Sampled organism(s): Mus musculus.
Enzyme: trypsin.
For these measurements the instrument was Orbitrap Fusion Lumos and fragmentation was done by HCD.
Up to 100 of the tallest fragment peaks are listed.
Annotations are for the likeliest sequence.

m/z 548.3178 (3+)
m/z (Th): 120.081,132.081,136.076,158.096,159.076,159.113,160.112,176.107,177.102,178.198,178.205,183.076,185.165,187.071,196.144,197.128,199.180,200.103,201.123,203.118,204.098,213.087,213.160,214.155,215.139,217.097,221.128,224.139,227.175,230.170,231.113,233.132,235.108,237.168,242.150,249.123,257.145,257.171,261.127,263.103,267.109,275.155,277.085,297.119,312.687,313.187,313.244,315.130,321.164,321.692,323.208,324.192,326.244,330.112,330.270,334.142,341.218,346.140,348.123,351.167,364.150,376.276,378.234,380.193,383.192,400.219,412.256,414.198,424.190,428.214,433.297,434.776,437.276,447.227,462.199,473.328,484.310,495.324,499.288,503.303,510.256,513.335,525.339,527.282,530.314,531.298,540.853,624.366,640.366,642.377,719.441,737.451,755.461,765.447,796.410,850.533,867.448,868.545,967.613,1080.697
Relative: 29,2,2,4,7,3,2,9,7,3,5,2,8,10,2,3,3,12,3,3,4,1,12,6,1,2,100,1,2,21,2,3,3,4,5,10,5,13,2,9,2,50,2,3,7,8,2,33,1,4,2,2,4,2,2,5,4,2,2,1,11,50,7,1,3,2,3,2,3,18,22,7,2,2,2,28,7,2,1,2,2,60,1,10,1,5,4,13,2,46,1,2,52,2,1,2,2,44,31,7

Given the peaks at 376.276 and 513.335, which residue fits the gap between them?
Subtraction gives 137.059, which matches the residue mass of histidine (H) (137.059).

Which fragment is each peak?
- Imm-F, 120.081
- internal DA-CO, 159.076
- internal IV-CO, 185.165
- internal DA, 187.071
- internal II-CO, 199.180
- internal AQ, 200.103
- internal IV, 213.160
- internal QI-CO, 214.155
- a(2), 221.128
- internal II, 227.175
- cleaved tag, 230.170
- b(2)-H2O, 231.113
- internal FD-CO, 235.108
- internal QI, 242.150
- b(2), 249.123
- y(2)++, 257.171
- internal FD, 263.103
- internal EH, 267.109
- y(3)-H2O++, 312.687
- internal AQI, 313.187
- internal DAQ, 315.130
- y(3)++, 321.692
- internal IVI, 326.244
- internal FDA, 334.142
- internal QIV, 341.218
- b(3)-H2O, 346.140
- b(3), 364.150
- y(1), 376.276
- y(4)++, 378.234
- internal IEH, 380.193
- internal AQIV, 412.256
- internal DAQI, 428.214
- y(5)++, 434.776
- internal FDAQ, 462.199
- y(6)++, 484.310
- y(2)-H2O, 495.324
- y(2), 513.335
- y(7)++, 540.853
- y(3)-H2O, 624.366
- y(3), 642.377
- y(4)-H2O, 737.451
- y(4), 755.461
- y(5)-H2O, 850.533
- y(5), 868.545
- y(6), 967.613
- y(7), 1080.697

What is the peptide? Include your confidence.
1) TFDAQIVIIEHK[TMT6plex] [99%]

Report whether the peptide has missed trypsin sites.
No.

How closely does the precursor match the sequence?
Calculation gives m/z 548.3170, hence an error of +1.4 ppm.

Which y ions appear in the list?
y1, y2, y3, y4, y5, y6 and y7.

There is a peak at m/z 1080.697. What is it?
The annotation at m/z 1080.697 is y(7), which stands for the last 7 residues (IVIIEHK), charge 1+.